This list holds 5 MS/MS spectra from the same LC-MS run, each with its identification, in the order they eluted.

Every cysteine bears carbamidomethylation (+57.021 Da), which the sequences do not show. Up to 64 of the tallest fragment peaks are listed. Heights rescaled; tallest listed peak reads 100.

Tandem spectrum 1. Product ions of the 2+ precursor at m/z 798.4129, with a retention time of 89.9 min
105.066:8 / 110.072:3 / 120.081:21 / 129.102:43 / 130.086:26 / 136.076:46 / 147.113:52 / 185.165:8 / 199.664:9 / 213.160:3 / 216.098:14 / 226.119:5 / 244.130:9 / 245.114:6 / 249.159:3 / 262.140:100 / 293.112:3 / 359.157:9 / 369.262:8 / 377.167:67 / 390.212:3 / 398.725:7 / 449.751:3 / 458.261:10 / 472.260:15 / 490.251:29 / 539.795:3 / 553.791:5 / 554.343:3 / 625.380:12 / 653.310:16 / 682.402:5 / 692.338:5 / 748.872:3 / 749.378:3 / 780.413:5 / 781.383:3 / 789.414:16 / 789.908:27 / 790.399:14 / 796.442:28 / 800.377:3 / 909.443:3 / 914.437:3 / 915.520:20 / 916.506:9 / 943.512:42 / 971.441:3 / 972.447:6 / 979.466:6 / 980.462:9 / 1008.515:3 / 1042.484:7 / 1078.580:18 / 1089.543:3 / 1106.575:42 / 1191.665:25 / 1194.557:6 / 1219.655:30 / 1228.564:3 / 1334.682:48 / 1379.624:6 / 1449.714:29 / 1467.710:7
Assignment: VLRNAAGNFYIN[Deamidated]DK
Certainty: near certain
Modifications: deamidation on N12 | Molecular formula: C71H110N20O22 | Theoretical neutral mass: 1594.8104 Da | Species: Homo sapiens | Residues whose order the peaks leave open: N4-A5
Marked peaks: imm(F) (120.08); y1-H2O (129.10); y1-NH3 (130.09); imm(Y) (136.08); y1 (147.11); a2 (185.17); b2 (213.16); y2-H2O (244.13); y2-NH3 (245.11); y2 (262.14); y3-H2O (359.16); b3 (369.26); y3 (377.17); b8-NH3^2 (390.21); b8^2 (398.73); b9^2 (472.26); y4 (490.25); b10^2 (553.79); b5 (554.34); b6 (625.38); y5 (653.31); b7 (682.40); y12^2 (692.34); y13^2 (748.87); y13^2 M+1 (749.38); precursor-H2O^2 (789.41); precursor-H2O^2 M+1 (789.91); b8 (796.44); y6 (800.38); a9 (915.52); b9 (943.51); y8 (971.44); y9 (1042.48); a10 (1078.58); b10-NH3 (1089.54); b10 (1106.58); a11 (1191.67); b11 (1219.66); b12 (1334.68); b13 (1449.71)

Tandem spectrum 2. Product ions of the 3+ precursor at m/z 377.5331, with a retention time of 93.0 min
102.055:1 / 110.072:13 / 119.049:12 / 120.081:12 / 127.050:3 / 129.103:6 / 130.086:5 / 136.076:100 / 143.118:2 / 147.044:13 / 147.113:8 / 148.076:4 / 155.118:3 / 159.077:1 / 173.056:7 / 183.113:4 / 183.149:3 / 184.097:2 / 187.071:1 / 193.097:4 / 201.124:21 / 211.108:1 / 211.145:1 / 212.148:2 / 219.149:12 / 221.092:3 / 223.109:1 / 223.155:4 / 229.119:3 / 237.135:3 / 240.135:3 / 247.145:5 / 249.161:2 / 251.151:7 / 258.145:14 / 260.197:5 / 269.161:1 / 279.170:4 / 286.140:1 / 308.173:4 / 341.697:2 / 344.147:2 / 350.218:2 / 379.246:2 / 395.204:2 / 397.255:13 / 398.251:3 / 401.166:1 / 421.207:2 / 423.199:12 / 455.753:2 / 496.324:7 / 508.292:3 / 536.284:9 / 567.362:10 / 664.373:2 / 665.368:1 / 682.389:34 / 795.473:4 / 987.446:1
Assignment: YGN[Deamidated]IDAVHLK
Certainty: near certain
Modifications: deamidation on N3 | Molecular formula: C51H79N13O16 | Theoretical neutral mass: 1129.5768 Da | Species: Homo sapiens | Residues whose order the peaks leave open: Y1-G2
Marked peaks: imm(H) (110.07); y1-H2O (129.10); y1-NH3 (130.09); imm(Y) (136.08); y1 (147.11); int DA-CO (159.08); int GN[Deamidated] (173.06); int DA (187.07); a2 (193.10); int N[Deamidated]I-CO (201.12); b2 (221.09); int HL-CO (223.16); int N[Deamidated]I (229.12); int VH (237.14); int HL (251.15); y2 (260.20); int GN[Deamidated]I (286.14); int AVH (308.17); y6^2 (341.70); int N[Deamidated]ID (344.15); int VHL (350.22); y3-H2O (379.25); y3 (397.26); int GN[Deamidated]ID (401.17); int DAVH (423.20); y8^2 (455.75); y4 (496.32); y5 (567.36); y6-H2O (664.37); y6-NH3 (665.37); y6 (682.39); y7 (795.47)

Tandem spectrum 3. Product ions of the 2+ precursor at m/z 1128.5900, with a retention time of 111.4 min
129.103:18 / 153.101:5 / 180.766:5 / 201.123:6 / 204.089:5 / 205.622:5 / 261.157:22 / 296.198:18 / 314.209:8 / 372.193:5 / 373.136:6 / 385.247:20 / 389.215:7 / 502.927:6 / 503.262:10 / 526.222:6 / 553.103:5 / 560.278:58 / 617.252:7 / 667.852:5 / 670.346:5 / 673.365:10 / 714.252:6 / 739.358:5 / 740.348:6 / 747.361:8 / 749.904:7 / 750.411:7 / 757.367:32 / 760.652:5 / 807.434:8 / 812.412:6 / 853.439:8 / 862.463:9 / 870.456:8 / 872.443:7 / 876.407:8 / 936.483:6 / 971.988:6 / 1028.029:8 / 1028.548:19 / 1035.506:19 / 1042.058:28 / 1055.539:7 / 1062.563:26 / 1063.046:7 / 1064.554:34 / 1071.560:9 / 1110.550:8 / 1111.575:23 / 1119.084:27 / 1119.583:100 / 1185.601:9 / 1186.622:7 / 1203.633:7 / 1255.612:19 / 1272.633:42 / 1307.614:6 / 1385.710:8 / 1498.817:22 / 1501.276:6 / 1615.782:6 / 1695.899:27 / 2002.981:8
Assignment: LSLAQEDLISNRNQIGNQNK isolated at M+1
Certainty: very likely
Modifications: none | Molecular formula: C93H159N31O34 | Theoretical neutral mass: 2254.1666 Da | Species: Homo sapiens | Residues whose order the peaks leave open: L1-S2, Q5-E6, R12-Q14, N19-K20
Marked peaks: y1-H2O (129.10); b2 (201.12); y2 (261.16); b3-H2O (296.20); b3 (314.21); y3-NH3 (372.19); int QED (373.14); b4 (385.25); y3 (389.22); y4 (503.26); y5 (560.28); y6 (673.37); b7-H2O (739.36); b7-NH3 (740.35); y13^2 (749.90); y13^2 M+1 (750.41); b7 (757.37); y14^2 (807.43); b8-NH3 (853.44); b8 (870.46); y18^2 (1028.03); y19-H2O^2 (1062.56); y19-NH3^2 (1063.05); y9 (1071.56); precursor-H2O^2 (1119.08); precursor-NH3^2 (1119.58); y10 (1185.60); y11-NH3 (1255.61); y11 (1272.63); y12 (1385.71); y13 (1498.82); b15 (1695.90)

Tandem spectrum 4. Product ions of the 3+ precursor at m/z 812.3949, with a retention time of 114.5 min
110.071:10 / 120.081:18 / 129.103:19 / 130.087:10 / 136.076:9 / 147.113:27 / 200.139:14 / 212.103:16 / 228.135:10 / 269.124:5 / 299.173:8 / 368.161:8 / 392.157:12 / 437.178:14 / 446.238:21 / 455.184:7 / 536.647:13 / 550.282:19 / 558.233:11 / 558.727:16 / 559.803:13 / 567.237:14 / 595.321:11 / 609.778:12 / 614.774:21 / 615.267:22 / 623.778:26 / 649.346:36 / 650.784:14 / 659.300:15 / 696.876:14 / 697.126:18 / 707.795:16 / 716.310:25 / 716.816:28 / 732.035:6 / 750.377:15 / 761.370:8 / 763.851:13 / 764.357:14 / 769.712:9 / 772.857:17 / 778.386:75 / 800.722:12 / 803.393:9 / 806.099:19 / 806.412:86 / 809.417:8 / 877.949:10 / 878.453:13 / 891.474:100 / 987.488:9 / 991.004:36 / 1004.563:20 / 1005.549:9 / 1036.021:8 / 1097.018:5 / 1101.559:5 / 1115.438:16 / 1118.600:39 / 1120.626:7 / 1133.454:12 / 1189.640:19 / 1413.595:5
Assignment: EGGPNPEHNSNLANILEVCRSK
Certainty: near certain
Modifications: only the fixed ones | Molecular formula: C100H163N33O36S | Theoretical neutral mass: 2434.1659 Da | Species: Homo sapiens | Residues whose order the peaks leave open: E1-G2, G3-N5, P6-E7, N9-N11, C19-S21
Marked peaks: imm(H) (110.07); y1-H2O (129.10); y1-NH3 (130.09); y1 (147.11); int NL-CO (200.14); int PN (212.10); int NL (228.14); int GPN (269.12); int NLA (299.17); b5-H2O (437.18); y7^2 (446.24); b5 (455.18); y4 (550.28); b11-H2O^2 (558.23); b11-NH3^2 (558.73); y9^2 (559.80); b11^2 (567.24); y10^2 (595.32); b12-H2O^2 (614.77); b12-NH3^2 (615.27); b12^2 (623.78); y5 (649.35); b13-NH3^2 (650.78); b13^2 (659.30); b14-NH3^2 (707.80); b14^2 (716.31); b14^2 M+1 (716.82); y20^3 (750.38); y6-NH3 (761.37); b15-H2O^2 (763.85); b15-NH3^2 (764.36); b15^2 (772.86); y6 (778.39); y14^2 (809.42); y15^2 (877.95); y15^2 M+1 (878.45); y7 (891.47); y17^2 (991.00); y8 (1004.56); y9-NH3 (1101.56); b11-H2O (1115.44); y9 (1118.60); b11 (1133.45); y10 (1189.64); b14-H2O (1413.60)

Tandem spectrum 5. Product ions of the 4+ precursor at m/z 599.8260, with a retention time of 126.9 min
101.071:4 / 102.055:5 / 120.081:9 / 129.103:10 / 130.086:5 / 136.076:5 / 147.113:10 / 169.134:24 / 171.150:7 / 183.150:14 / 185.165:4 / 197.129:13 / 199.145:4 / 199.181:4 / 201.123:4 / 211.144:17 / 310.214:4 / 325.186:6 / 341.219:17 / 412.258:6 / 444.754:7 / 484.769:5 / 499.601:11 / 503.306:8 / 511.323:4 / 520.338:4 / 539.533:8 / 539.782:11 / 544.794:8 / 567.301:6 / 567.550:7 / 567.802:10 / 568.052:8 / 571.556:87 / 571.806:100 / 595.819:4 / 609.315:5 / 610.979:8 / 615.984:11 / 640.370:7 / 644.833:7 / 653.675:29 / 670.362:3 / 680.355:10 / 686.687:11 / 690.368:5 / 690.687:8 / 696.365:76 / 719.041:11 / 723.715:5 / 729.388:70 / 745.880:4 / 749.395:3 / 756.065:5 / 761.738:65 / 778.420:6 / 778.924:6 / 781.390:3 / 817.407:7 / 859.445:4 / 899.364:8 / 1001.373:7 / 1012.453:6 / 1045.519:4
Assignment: LPVQLQRAMAAEAEASREARAK
Certainty: near certain
Modifications: none | Molecular formula: C100H174N34O32S | Theoretical neutral mass: 2395.2754 Da | Species: Homo sapiens | Residues whose order the peaks leave open: A13-E14, A15-A21
Marked peaks: imm(Q) (101.07); imm(E) (102.06); y1-H2O (129.10); y1-NH3 (130.09); y1 (147.11); int PV-CO (169.13); a2 (183.15); int PV (197.13); y2-NH3 (201.12); b2 (211.14); b3 (310.21); int PVQ (325.19); int VQL (341.22); y8^2 (444.75); y10^2 (544.79); y21^4 (571.56); y21^4 M+1 (571.81); y11^2 (609.32); y17^3 (615.98); y12^2 (644.83); y18^3 (653.68); y13^2 (680.36); y19^3 (696.37); y20^3 (729.39); y14^2 (745.88); y21^3 (761.74); y15^2 (781.39); y16^2 (859.45)

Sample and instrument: The sample comes from Homo sapiens. Recorded for this sample: method: Q Exactive, LC-MS/MS. Digestion was done with trypsin. The fragmentation method was HCD.